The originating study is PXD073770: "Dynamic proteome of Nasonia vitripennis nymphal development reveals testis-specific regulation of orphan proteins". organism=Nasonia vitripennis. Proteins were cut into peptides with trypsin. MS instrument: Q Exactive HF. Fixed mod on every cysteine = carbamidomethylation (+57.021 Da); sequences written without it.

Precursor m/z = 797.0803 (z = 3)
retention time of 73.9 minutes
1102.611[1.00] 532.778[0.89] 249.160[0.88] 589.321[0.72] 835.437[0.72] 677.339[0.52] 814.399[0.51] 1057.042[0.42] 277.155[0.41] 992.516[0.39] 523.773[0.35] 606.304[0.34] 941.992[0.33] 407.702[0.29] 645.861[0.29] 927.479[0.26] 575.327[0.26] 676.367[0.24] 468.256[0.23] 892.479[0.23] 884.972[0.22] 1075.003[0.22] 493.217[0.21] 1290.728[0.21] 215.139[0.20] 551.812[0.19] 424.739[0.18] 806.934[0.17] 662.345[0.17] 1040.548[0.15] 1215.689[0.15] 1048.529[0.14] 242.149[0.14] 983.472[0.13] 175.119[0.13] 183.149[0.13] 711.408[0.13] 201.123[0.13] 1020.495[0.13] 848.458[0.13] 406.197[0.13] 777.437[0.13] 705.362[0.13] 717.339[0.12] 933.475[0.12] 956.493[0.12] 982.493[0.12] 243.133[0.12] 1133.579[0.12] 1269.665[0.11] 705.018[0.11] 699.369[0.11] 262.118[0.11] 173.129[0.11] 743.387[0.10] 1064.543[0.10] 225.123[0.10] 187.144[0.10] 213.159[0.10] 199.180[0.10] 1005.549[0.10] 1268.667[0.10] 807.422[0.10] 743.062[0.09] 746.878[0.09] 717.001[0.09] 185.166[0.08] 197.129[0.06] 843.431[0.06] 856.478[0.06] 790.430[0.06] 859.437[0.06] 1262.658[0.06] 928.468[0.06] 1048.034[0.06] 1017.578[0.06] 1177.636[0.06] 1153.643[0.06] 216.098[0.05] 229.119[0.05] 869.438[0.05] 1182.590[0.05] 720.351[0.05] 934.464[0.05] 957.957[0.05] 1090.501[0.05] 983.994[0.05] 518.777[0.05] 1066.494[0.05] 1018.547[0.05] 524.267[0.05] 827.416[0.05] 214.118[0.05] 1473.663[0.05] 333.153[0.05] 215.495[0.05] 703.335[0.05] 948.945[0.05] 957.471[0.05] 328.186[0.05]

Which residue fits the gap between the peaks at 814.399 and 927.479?
It works out to 113.080, which fits leucine or isoleucine (L/I) (residue mass 113.084).

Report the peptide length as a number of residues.
A total of 21 residues.

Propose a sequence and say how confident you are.
YLETNVGSEKDLLLHALGCTR (prob. 0.99)

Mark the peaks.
{"175.119": "y1", "201.123": "int(DL-28)", "214.118": "int(NV)", "215.139": "int(LE-28)", "216.098": "int(TN)", "225.123": "int(LE-18)", "229.119": "int(DL)", "242.149": "int(ALG)", "243.133": "int(LE)", "249.160": "a2", "277.155": "b2", "406.197": "b3", "407.702": "y7(2+)", "493.217": "y4", "606.304": "y5", "677.339": "y6", "703.335": "b6-17", "720.351": "b6", "806.934": "y14(2+)", "814.399": "y7", "835.437": "y15(2+)", "884.972": "y16(2+)", "927.479": "y8", "933.475": "y17-17(2+)", "941.992": "y17(2+)", "983.994": "y18-17(2+)", "992.516": "y18(2+)", "1048.034": "y19-18(2+)", "1048.529": "b19-18(2+)", "1057.042": "y19(2+)", "1153.643": "y10", "1268.667": "y11", "1269.665": "y11 M+1"}

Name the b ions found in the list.
b2, b3 and b6.

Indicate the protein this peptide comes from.
Aminopeptidase (A0A7M7QKC8), residues 848 to 868; it is shared, with other genes numbering 1.